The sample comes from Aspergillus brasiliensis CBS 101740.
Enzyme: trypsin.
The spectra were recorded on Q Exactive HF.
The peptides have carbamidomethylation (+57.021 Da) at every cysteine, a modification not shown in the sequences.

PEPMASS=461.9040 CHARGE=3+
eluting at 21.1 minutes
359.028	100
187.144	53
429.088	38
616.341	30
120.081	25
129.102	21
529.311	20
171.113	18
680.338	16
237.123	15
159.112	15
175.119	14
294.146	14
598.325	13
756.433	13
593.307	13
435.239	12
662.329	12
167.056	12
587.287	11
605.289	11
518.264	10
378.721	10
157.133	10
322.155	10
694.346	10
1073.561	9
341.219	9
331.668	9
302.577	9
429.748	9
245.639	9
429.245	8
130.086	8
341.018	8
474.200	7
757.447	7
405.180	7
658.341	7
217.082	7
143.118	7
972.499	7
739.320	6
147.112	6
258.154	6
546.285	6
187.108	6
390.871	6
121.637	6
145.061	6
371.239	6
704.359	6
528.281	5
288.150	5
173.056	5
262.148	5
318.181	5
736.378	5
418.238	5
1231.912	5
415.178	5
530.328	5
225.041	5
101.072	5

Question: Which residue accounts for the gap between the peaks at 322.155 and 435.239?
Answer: gap=113.084; residue=leucine or isoleucine (L/I); residue mass=113.084

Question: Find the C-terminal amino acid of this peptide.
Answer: The residue is arginine (R).

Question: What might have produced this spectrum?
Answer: KEM(+15.99)LSVSGTIM(+15.99)R
Assignment confidence: secure
Other contenders: none close

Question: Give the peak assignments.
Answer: y1 at 175.119; y2-CH4SO at 258.154; y5-H2O++ at 288.150; b5-H2O++ at 294.146; y2 at 322.155; y6-H2O++ at 331.668; y3-CH4SO at 371.239; b3 at 405.180; y3 at 435.239; b4 at 518.264; y5-CH4SO at 529.311; b5-H2O at 587.287; y5 at 593.307; b5 at 605.289; y6-CH4SO at 616.341; y6-H2O at 662.329; y6 at 680.338; b6 at 704.359

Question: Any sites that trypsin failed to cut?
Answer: 1 skipped, after K1.

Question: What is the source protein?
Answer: Nephrocystin 3-like N-terminal domain-containing protein (ASPBRDRAFT_211648, A0A1L9U3L0), residues 1769 to 1780.

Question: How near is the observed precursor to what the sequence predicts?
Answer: m/z calculated: 461.9039. Resulting error: +0.3 ppm.

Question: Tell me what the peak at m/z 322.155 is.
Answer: Ion: y2. m/z: 322.155. Corresponds to the last 2 residues (MR), charge 1+.